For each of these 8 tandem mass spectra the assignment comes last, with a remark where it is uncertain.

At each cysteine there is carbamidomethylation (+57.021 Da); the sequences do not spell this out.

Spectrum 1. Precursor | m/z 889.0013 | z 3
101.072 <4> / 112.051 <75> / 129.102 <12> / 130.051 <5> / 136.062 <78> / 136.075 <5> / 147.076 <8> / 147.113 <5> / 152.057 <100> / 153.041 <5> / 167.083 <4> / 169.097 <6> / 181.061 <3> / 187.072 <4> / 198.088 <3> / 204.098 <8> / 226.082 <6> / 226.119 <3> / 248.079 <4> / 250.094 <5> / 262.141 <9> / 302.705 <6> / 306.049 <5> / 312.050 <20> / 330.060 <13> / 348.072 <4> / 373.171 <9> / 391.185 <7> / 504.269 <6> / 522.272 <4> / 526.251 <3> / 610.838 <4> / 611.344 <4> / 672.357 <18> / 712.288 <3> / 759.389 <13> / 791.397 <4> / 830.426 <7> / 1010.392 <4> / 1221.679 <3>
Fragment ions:
147.113  y1
262.141  y2
391.185  y3
504.269  y4
672.357  y6
759.389  y7
830.426  y8
129.102  y1-H2O
373.171  y3-H2O
226.082  b2-NH3
712.288  b7-NH3
101.072  a1
Peptide call: QNGGDKEGS[+79.9663]GDENGS[+79.9663]DQASPAIEDK, fairly high, 90%
Modifications: phosphorylation on S9 and phosphorylation on S15; Taxon: Neurospora crassa

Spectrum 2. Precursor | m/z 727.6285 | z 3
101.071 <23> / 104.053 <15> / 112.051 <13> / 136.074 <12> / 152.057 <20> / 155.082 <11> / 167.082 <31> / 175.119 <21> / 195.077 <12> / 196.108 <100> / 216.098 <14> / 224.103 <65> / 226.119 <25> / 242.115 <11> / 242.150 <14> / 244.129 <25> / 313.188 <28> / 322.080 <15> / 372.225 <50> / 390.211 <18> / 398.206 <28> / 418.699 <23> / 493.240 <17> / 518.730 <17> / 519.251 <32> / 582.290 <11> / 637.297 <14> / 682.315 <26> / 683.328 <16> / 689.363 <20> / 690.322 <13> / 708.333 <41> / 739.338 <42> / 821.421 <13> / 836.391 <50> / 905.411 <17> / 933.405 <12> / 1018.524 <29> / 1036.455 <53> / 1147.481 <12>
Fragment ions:
175.119  y1
390.211  y3
519.251  y4
682.315  y5
739.338  y6
836.391  y7
418.699  y7(2+)
322.080  b3
905.411  y8-H3PO4
1036.455  y9-H3PO4
518.730  y9-H3PO4(2+)
224.103  b3-H3PO4
493.240  b6-H3PO4
637.297  b8-H3PO4
708.333  b9-H3PO4
821.421  b10-H3PO4
155.082  PG internal
216.098  NT internal
242.150  LQ internal
313.188  ALQ internal
101.071  Q immonium
104.053  M immonium
136.074  Y immonium
Peptide call: GS[+79.9663]PPTASGALQMS[+79.9663]PGYENTR, medium, 70%; GSPPTAS[+79.9663]GALQMS[+79.9663]PGYENTR, very low, 20%; GSPPT[+79.9663]ASGALQMS[+79.9663]PGYENTR, very low, 10%
These differ only in where the modification sits.
Taxon: Neurospora crassa

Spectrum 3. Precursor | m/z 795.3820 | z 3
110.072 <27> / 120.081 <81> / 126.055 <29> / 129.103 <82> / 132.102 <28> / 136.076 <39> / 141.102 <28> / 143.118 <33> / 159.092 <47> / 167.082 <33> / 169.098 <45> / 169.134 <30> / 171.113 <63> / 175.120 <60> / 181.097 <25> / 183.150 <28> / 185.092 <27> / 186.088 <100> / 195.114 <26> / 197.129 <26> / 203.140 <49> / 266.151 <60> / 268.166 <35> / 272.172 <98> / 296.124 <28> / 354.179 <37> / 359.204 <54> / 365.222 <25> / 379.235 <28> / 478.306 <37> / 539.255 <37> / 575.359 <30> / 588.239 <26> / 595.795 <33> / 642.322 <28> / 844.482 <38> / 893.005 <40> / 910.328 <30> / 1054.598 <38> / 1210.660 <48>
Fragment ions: -
Peptide call: no confident match

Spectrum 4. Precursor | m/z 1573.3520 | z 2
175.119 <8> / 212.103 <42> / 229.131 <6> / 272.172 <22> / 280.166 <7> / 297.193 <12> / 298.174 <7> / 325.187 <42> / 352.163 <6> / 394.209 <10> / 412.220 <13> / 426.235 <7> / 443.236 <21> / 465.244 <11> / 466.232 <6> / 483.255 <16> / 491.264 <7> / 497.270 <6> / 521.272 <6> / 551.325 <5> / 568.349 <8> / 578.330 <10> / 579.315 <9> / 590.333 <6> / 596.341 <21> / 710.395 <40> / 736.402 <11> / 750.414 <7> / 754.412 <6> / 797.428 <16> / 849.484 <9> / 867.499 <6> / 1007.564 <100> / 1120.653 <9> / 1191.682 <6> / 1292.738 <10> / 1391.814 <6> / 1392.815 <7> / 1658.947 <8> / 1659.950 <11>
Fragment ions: -
Peptide call: unidentified

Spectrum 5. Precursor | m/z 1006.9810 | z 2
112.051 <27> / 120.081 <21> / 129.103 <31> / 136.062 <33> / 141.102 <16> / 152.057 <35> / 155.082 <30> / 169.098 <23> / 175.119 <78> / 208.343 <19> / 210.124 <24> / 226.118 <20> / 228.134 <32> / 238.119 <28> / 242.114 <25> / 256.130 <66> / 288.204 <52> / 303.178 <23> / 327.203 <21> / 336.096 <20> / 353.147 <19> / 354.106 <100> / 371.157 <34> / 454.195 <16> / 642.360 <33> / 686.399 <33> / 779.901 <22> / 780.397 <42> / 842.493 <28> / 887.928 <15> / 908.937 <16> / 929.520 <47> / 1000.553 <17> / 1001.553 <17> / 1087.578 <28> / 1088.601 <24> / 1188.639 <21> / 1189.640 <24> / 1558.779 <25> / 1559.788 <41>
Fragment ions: -
Peptide call: no confident match

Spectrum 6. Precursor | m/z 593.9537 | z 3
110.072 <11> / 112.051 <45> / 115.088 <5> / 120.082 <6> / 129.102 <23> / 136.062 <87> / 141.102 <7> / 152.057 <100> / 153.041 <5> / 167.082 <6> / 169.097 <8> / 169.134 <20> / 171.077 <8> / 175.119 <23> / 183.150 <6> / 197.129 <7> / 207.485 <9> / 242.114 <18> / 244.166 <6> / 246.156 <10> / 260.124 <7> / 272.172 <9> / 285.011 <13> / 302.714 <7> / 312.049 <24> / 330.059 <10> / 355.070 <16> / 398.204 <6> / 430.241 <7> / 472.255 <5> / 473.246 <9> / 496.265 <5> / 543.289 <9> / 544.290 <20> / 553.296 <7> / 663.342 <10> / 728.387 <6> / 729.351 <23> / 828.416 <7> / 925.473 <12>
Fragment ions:
175.119  y1
543.289  y5
828.416  y7
729.351  y12(2+)
110.072  H immonium
Peptide call: GQHNMNNRREPPSSR, medium, 70%

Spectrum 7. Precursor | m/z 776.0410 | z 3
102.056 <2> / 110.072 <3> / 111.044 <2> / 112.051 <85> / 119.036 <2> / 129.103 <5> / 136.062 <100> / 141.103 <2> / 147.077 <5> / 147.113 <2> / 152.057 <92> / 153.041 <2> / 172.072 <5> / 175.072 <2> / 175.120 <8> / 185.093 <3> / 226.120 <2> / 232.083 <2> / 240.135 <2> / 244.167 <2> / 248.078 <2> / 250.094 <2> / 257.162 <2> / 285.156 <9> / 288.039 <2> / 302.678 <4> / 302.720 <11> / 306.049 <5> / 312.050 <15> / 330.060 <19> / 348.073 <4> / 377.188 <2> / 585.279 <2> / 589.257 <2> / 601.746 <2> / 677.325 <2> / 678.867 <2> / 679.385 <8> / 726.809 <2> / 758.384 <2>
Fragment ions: -
Peptide call: unassigned

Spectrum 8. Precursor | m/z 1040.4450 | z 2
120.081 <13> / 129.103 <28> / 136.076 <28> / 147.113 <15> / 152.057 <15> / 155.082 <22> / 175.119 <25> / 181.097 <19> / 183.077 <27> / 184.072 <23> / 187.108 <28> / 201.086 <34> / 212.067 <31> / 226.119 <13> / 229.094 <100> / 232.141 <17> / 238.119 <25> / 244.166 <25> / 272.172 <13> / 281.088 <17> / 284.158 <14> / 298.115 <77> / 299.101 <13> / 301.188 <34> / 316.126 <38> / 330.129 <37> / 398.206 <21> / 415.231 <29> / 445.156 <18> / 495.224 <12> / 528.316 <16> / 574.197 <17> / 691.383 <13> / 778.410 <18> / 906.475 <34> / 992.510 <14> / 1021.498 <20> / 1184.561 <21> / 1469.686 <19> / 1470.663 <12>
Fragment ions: -
Peptide call: unknown

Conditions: Origin (species): Neurospora crassa. The peptides come from proteins digested with trypsin. Data acquired on Q Exactive.